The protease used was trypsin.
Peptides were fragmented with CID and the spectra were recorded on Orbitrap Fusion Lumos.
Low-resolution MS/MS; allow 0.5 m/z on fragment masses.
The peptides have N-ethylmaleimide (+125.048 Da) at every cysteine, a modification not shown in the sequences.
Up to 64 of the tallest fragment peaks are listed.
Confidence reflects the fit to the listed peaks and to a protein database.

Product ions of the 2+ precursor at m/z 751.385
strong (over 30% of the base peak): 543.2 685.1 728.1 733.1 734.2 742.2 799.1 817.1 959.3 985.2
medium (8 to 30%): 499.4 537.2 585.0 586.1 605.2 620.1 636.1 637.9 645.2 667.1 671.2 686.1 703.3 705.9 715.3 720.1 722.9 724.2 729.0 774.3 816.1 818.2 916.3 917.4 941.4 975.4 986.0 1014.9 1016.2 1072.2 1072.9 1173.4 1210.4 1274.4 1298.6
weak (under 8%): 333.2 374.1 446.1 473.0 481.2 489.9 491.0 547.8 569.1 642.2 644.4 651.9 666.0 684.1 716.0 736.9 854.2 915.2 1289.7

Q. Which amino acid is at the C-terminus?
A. K, lysine.

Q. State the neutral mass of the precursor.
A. The value is 1500.755 Da, the product of (m/z − 1.00728) and 2.

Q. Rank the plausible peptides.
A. INTTSWAGQPLEGK
Posterior probability: 99%

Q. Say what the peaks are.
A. {"333.2": "y3", "446.1": "y4", "543.2": "y5", "637.9": "y12++", "671.2": "y6", "685.1": "b6-H2O", "703.3": "b6", "728.1": "y7", "729.0": "y7 iso1", "742.2": "p-H2O++", "774.3": "b7", "799.1": "y8", "941.4": "b9-H2O", "959.3": "b9", "985.2": "y9", "1072.2": "y10", "1173.4": "y11", "1274.4": "y12", "1298.6": "b12"}